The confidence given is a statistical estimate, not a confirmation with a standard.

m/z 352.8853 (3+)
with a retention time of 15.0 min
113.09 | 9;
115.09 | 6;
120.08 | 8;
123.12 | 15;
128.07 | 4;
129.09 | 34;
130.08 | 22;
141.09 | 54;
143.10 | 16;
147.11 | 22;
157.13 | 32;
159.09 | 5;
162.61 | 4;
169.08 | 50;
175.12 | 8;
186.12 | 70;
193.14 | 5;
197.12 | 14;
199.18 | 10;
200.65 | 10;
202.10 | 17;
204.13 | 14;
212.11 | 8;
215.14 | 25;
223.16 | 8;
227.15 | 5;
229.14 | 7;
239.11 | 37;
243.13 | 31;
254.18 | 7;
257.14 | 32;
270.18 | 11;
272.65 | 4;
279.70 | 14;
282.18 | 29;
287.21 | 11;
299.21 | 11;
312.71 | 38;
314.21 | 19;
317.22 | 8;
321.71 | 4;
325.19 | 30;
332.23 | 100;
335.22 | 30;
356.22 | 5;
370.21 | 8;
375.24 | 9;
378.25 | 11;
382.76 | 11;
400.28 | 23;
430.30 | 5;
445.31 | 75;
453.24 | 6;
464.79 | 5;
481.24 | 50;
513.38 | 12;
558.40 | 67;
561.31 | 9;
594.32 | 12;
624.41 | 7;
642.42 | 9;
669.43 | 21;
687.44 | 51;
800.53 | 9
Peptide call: QGALELIK(+57.02)K (0.45); or QGALELIKK(+57.02) (0.30)
Positional isomers that this scan does not fully resolve.
Neutral mass: 1055.634 Da
Peak annotations under the best match: y1 = 147.11, y3(2+) = 223.16, b3-18 = 239.11, y4(2+) = 279.70, y2 = 332.23, y5-18(2+) = 335.22, int LEL = 356.22, b4 = 370.21, y3 = 445.31, y8(2+) = 464.79, b5-18 = 481.24, y4 = 558.40, b6-18 = 594.32, y5-18 = 669.43, y5 = 687.44, y6 = 800.53

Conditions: Species sampled: Homo sapiens. The study tests whether human amniotic fluid glycoproteins bind the macrophage galactose-type C-type lectin (MGL, CLEC10A), a possible immunoregulatory route during pregnancy. Amniotic fluid proteins were isolated by MGL pull-down and by the GalNAc-binding lectins WFL and VVL, and identified by LC-MS/MS. MGL-isolated proteins were also separated by gel into fractions. Conditions of this sample: material: amniotic fluid. Digestion was done with trypsin. Mass spectrometer used: Orbitrap Exploris 480.